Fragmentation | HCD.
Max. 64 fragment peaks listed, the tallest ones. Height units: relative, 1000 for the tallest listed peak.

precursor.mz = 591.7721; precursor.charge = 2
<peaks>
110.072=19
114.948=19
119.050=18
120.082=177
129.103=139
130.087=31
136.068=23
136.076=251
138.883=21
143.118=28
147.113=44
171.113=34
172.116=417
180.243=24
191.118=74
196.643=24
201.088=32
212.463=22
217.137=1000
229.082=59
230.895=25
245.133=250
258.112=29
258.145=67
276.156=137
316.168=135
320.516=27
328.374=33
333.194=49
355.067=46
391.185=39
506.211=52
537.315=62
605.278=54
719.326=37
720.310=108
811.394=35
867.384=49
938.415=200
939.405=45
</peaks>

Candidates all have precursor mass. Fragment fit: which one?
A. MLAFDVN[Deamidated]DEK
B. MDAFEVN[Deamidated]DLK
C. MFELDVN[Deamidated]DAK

Candidate A. Tally of matched b and y ions: 10 for A, 1 for B and 1 for C.

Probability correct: 0.99
Assignments: 120.082 (imm F), 129.103 (y1-H2O), 130.087 (y1-NH3), 147.113 (y1), 217.137 (a2), 245.133 (b2), 258.145 (y2-H2O), 276.156 (y2), 316.168 (b3), 391.185 (y3), 506.211 (y4), 605.278 (y5), 720.310 (y6), 867.384 (y7), 938.415 (y8)